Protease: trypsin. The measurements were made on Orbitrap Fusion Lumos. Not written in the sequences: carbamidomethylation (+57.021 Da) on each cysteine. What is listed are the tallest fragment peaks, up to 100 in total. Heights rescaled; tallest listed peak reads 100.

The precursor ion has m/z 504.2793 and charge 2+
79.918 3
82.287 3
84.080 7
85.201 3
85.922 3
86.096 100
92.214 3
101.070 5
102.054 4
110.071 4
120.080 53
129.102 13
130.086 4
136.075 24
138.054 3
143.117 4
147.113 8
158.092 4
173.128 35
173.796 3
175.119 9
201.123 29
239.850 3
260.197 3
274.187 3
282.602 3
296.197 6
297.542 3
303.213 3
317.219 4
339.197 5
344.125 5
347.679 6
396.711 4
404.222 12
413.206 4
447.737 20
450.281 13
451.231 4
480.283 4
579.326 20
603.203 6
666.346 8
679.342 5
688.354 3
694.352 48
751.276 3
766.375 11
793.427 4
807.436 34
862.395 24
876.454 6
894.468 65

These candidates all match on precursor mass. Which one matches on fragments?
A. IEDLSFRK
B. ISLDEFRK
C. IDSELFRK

Answer: B (ISLDEFRK). Matches (b and y ions) = 5 for A, 11 for B and 5 for C.

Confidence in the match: 99%
Fragment annotation:
147.113 y1+ +K
303.213 y2+ +R
450.281 y3+ +F
579.326 y4+ +E
694.352 y5+ +D
347.679 y5++
807.436 y6+ +L
404.222 y6++
894.468 y7+ +S
447.737 y7++
201.123 b2+ +IS
129.102 y1-H2O+
130.086 y1-NH3+
876.454 y7-H2O+
296.197 b3-H2O+
173.128 a2+
84.080 imm K-NH3
86.096 imm L/I
102.054 imm E
120.080 imm F